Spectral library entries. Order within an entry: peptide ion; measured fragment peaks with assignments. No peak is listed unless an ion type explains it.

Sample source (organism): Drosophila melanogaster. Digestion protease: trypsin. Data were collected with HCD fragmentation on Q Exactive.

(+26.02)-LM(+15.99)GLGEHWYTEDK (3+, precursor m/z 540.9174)
<pre>
#1 112.11:6 [a_1]
#2 129.10:17 [y_1-H2O]
#3 130.09:14 [y_1-NH3]
#4 136.08:14 [immonium Y]
#5 147.11:15 [y_1]
#6 159.09:100 [immonium W]
#7 187.09:6 [y_3-H2O²⁺]
#8 262.14:23 [y_2]
#9 267.11:6 [int(EH)]
#10 287.14:8 [b_2]
#11 344.16:9 [b_3]
#12 373.17:6 [y_3-H2O]
#13 391.19:9 [y_3]
#14 492.23:11 [y_4]
#15 655.29:15 [y_5]
#16 667.80:6 [y_11²⁺]
#17 716.38:7 [b_7-CH4SO]
#18 841.37:14 [y_6]
</pre>
Chance of being right: 90%